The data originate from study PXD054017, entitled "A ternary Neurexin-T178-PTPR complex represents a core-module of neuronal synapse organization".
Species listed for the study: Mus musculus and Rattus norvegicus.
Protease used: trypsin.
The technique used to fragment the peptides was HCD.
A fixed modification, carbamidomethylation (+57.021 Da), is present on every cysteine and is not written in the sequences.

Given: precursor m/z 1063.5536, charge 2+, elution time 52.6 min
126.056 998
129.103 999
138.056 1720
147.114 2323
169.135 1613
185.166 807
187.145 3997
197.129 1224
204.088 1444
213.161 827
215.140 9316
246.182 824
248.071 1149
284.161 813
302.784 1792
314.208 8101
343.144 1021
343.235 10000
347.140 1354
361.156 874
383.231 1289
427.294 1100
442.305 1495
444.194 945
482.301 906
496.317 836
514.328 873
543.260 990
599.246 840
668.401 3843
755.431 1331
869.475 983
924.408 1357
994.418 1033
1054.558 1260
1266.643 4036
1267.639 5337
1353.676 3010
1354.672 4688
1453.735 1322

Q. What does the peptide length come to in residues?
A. The peptide is 20 residues long.

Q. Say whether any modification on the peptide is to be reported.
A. The answer is no.

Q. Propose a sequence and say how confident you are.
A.
#1 TLVLSCVSPDNANSPEVPVK - 99%

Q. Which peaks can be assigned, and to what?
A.
y3: 343.235
b2: 215.140
b3: 314.208
y12 iso1: 1267.639
y13 iso1: 1354.672
y12: 1266.643
a2: 187.145
y6: 668.401
y13: 1353.676
y1: 147.114
y4: 442.305
internal-SCV: 347.140
y7: 755.431
y10: 1054.558
b2-H2O: 197.129
internal-SC: 248.071
b4: 427.294
internal-LSC-H2O: 343.144
y1-H2O: 129.103
y8: 869.475
internal-CVSP: 444.194
internal-LSC: 361.156
b5: 514.328
internal-PDNANS: 599.246
b5-H2O: 496.317
internal-LV: 213.161
y2: 246.182
internal-VSP: 284.161
internal-LV-CO: 185.166

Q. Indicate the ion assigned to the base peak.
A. The peak at m/z 343.235 is y3: the last 3 residues (PVK), charge 1+.

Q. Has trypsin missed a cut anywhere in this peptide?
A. No missed cleavages.

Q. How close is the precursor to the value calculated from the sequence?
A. The mass error is +9.5 ppm, as the calculated m/z is 1063.5435.